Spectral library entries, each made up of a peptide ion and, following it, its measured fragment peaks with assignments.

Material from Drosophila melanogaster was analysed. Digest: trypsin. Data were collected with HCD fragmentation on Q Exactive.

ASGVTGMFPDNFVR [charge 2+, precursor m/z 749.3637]
(747.3773, 100) "y6"|(1183.5547, 78) "y10"|(198.0872, 71) "b3-H2O"|(1082.5070, 64) "y9"|(129.1022, 61) "GV-CO internal"|(535.2983, 61) "y4"|(894.4455, 58) "y7"|(287.1707, 52) "a4"
(110.0715, 41)|(136.0756, 40)|(216.0977, 36) "b3"|(339.1656, 36)|(175.1189, 36) "y1"|(120.0808, 35) "immonium F"|(269.1605, 28)|(201.1231, 23) "VT internal"
(1025.4883, 22) "y8"|(159.0762, 21) "b2"|(261.1265, 20)|(101.0713, 18)|(197.1283, 18)|(233.1314, 16)|(390.1687, 15)|(104.0531, 15) "immonium M"
(577.3141, 14)|(326.1706, 14)|(1108.5327, 13)|(315.1666, 13) "b4"|(229.1172, 13)|(258.1445, 13) "GVT internal"|(147.1127, 13)|(171.1125, 12)
(131.0814, 12) "a2"|(290.1162, 12) "TGM internal"|(141.0657, 11) "b2-H2O"|(169.1330, 11)|(353.1814, 11)|(199.1075, 10)|(183.1122, 10) "VT-H2O internal"|(299.1359, 10)
(455.2238, 9) "b6-H2O"|(327.1288, 9) "PDN internal"|(153.0659, 9)|(240.1339, 9) "GVT-H2O internal"|(730.3522, 9) "y6-NH3"|(789.4070, 9)|(327.1675, 8)|(216.1318, 8)
(102.0552, 8)|(155.0812, 8)|(157.0967, 8) "GV internal"|(1028.4905, 8)|(159.0914, 8)|(183.1486, 8)|(650.3202, 7) "y5"|(294.1802, 7)
(173.1283, 7) "VT-CO internal"|(193.0970, 7)|(226.1191, 7)|(518.2737, 7) "y4-NH3"|(147.0757, 7)|(130.0861, 7)|(274.1877, 7) "y2"|(900.4443, 6)
Match probability: 0.99

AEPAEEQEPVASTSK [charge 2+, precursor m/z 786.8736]
(686.8356, 100) "y13^2+"|(689.3888, 75) "y7"|(298.1402, 57) "b3"|(169.0973, 45) "PA internal"|(1075.5276, 32) "y10"|(422.2248, 31) "y4"|(493.2608, 30) "y5"|(112.0509, 30)
(136.0623, 27)|(141.1025, 26) "PA-CO internal"|(684.2800, 26)|(240.1349, 16)|(129.1029, 15) "y1-H2O"|(818.4283, 14) "y8"|(335.1953, 14) "y3"|(173.0927, 14) "a2"
(152.0570, 13)|(1165.5336, 13)|(320.7234, 13)|(201.0878, 12) "b2"|(1275.6128, 12) "y12"|(555.2366, 12)|(738.3553, 11)|(946.4848, 11) "y9"
(678.3209, 10) "y13-NH3^2+"|(996.4102, 10)|(427.1844, 9) "EPAE internal"|(677.8267, 9) "y13-H2O^2+"|(145.0495, 8)|(106.7920, 8)
Match probability: 0.99

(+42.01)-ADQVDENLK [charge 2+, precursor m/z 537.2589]
(244.0920, 100) "DQ internal"|(618.3073, 93) "y5"|(114.0549, 58) "b1"|(133.0605, 56)|(717.3756, 53) "y6"|(229.0813, 45) "b2"|(147.1124, 37) "y1"|(359.1188, 31) "DEN internal"
(246.1076, 29)|(374.2380, 27) "y3"|(503.2825, 25) "y4"|(129.1020, 23) "y1-H2O"|(828.4064, 21) "y7-NH3"|(260.1961, 21) "y2"|(226.0817, 20)|(136.0753, 19)
(130.0859, 16) "y1-NH3"|(357.1396, 15) "b3"|(485.2711, 14) "y4-H2O"|(183.1126, 14)|(245.0744, 14) "DE internal"|(101.0709, 12) "immonium Q"|(298.1389, 10)|(357.2127, 10) "y3-NH3"
(227.0655, 10) "DE-H2O internal"|(200.1386, 10) "QV-CO internal"|(414.2154, 10) "y7-H2O^2+"|(601.2822, 9) "y5-NH3"|(199.1797, 9)|(143.1175, 9)|(102.0552, 9) "immonium E"|(472.2024, 9) "QVDE internal"
(280.1279, 8)|(171.1129, 7)|(458.1862, 7) "DQVD internal"|(129.0657, 7)|(175.1187, 7)|(463.2170, 6)|(393.1749, 6)|(215.1025, 6) "VD internal"
(187.1439, 5)|(238.1185, 5)|(110.0714, 5)|(486.2642, 5)|(209.0552, 5)|(228.1338, 5) "QV internal"|(216.0972, 5) "DQ-CO internal"|(570.7302, 5)
(217.0808, 5) "DE-CO internal"|(845.4294, 5) "y7"|(189.0866, 5)|(199.0709, 5)|(339.1268, 5) "b3-H2O"|(181.0602, 5)|(600.2964, 5) "y5-H2O"|(489.2010, 5)
(184.0708, 4)|(441.1601, 4)|(571.2581, 4)|(326.1338, 4)|(104.0528, 4)|(269.1129, 4)|(315.1658, 4)|(202.0822, 4)
Match probability: 0.99